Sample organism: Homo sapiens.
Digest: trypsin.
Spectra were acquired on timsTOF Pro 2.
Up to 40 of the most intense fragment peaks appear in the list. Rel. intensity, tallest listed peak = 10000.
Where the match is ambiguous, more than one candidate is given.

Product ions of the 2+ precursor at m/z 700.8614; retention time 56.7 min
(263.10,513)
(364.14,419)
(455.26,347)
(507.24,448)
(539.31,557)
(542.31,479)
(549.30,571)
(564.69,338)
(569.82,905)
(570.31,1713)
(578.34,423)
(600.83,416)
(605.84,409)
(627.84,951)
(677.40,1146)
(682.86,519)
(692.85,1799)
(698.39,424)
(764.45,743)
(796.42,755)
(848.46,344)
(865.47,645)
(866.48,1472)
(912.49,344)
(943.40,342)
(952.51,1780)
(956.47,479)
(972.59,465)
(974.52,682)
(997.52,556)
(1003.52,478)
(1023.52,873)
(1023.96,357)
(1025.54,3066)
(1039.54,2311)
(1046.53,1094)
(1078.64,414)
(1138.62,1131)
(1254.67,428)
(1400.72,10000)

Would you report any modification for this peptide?
None to report.

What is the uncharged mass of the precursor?
1399.708 Da = 2 × (m/z − 1.00728).

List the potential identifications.
FDVSSTSVFKQR (99%)

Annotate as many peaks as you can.
y4 = 578.34 | y5 +V = 677.40 | y6 +S = 764.45 | y7 +T = 865.47 | y8 +S = 952.51 | y9 +S = 1039.54 | y10 +V = 1138.62 | y10++ = 569.82 | b2 +FD = 263.10 | y7-NH3 = 848.46

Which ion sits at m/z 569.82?
m/z 569.82 is due to y10++, that is, the last 10 residues (VSSTSVFKQR), charge 2+.

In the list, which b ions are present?
b2.

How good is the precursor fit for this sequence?
Theoretical m/z 700.8621; mass error -0.9 ppm.

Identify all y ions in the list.
y4, y5, y6, y7, y8, y9 and y10.